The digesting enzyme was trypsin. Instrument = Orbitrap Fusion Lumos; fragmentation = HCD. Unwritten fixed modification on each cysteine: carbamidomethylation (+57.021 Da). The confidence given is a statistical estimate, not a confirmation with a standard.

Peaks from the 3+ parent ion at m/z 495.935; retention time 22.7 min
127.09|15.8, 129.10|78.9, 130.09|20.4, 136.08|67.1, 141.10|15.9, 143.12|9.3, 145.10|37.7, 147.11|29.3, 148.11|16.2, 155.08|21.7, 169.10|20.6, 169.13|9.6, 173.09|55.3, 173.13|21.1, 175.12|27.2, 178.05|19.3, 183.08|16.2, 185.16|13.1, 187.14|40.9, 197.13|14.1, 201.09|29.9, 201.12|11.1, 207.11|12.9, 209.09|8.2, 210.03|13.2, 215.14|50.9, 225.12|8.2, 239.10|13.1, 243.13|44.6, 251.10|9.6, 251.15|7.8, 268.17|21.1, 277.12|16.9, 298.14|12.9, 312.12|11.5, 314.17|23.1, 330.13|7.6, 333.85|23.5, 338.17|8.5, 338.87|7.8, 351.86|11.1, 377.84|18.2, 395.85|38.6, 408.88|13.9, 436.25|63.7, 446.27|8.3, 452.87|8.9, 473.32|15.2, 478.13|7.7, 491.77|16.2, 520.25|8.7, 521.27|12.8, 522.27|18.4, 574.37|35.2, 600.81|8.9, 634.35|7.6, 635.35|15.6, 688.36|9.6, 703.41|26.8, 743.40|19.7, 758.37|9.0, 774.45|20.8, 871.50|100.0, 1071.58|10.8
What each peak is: 147.11 = y_1, 473.32 = y_4, 574.37 = y_5, 703.41 = y_6, 774.45 = y_7, 871.50 = y_8, 436.25 = y_8^2, 1071.58 = y_10, 600.81 = y_11^2, 173.09 = b_2, 129.10 = y_1-H2O, 130.09 = y_1-NH3, 491.77 = y_9-H2O^2, 155.08 = b_2-H2O, 268.17 = b_3-H2O, 145.10 = a_2, 743.40 = parent^2, 298.14 = AEP internal, 312.12 = EAE-H2O internal, 314.17 = LEA internal, 330.13 = EAE internal
Proposed peptides:
  ATLEAEPAETGLRK, probability 0.99
Mods: none; Molecular formula: C63H108N18O23; Calculated monoisotopic mass: 1484.7835 Da; Matched intensity: 46%; Bond coverage: 9 of 13; Neutral mass: 1484.783 Da; Order not shown by the fragments: A1-T2, A5-E6, G11-R13